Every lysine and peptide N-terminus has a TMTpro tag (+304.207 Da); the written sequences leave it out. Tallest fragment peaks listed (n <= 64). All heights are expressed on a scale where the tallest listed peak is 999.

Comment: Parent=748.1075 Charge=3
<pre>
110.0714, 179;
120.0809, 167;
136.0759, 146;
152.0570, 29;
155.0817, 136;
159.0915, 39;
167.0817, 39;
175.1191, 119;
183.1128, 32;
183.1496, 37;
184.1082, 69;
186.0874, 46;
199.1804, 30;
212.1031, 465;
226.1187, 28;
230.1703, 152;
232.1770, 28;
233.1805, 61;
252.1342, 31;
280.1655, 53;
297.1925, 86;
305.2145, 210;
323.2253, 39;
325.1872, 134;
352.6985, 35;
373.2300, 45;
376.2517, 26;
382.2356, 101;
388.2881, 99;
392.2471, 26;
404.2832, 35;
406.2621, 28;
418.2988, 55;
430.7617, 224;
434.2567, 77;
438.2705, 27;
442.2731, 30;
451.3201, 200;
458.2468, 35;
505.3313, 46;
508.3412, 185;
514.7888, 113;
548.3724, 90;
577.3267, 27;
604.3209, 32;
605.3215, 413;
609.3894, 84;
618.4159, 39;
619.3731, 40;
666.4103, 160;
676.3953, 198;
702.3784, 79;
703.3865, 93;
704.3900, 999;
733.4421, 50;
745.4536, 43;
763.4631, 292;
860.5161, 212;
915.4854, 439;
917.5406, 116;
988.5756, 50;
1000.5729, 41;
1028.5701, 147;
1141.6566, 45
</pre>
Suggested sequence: EGNVPNIIIAGPPGTGK, 99%
Modifications: only the fixed ones | Formula: C88[13C]14H170N22[15N]4O29 | Monoisotopic mass: 2241.2978 Da | Error: +1.3 ppm | Matched intensity: 70% | Protein match: Replication factor C subunit 2 (RFC2, P35250) | Location: 66-82 | Residues the ladder does not order: G2-N3, P5-N6
Assignments: 155.0817 (int. GP) | 184.1082 (int. PN-CO) | 212.1031 (int. PN) | 226.1187 (int. AGP) | 252.1342 (int. GPP) | 305.2145 (intact tag) | 325.1872 (int. PNI) | 373.2300 (y5-H2O(2+)) | 382.2356 (y5(2+)) | 406.2621 (a1) | 430.7617 (y6(2+)) | 434.2567 (b1) | 438.2705 (int. PNII) | 451.3201 (y1) | 508.3412 (y2) | 577.3267 (a3) | 605.3215 (b3) | 609.3894 (y3) | 666.4103 (y4) | 676.3953 (a4) | 704.3900 (b4) | 745.4536 (y5-H2O) | 763.4631 (y5) | 860.5161 (y6) | 915.4854 (b6) | 917.5406 (y7) | 988.5756 (y8) | 1000.5729 (a7) | 1028.5701 (b7) | 1141.6566 (b8)

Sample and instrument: The sample under study is from Homo sapiens. Conditions of this sample: strain: LNCaP; material: nuclear lysate. The enzyme used for digestion was trypsin. Note that the data were acquired on Orbitrap Exploris 480 with HCD fragmentation.